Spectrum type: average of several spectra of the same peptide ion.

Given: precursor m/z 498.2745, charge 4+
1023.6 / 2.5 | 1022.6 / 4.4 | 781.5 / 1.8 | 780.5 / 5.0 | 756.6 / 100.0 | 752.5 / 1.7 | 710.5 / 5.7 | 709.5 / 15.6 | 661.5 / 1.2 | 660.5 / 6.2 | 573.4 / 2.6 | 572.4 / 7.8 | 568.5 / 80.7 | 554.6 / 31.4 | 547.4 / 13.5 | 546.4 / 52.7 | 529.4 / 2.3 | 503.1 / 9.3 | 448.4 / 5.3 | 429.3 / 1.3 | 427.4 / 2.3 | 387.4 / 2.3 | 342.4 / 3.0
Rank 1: RVMQGHAGANLVPLVASNR (0.90)
PTMs: none
Molecular formula: C84H144N30O24S
Intensity explained: 85%
Bonds covered: 8 of 18
Fragment annotation: 387.4 = b3; 503.1 = b10-H2O^2; 529.4 = y5-NH3; 546.4 = y5; 547.4 = y5 isotope; 568.5 = b11^2; 572.4 = b5; 573.4 = b5 isotope; 709.5 = b6; 710.5 = b6 isotope; 756.6 = y7; 780.5 = b7; 781.5 = b7 isotope; 1022.6 = b10; 1023.6 = b10 isotope

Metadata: The sample derives from Zea mays. MS/MS fragmentation: HCD. Fragment m/z values are accurate only to about 0.5.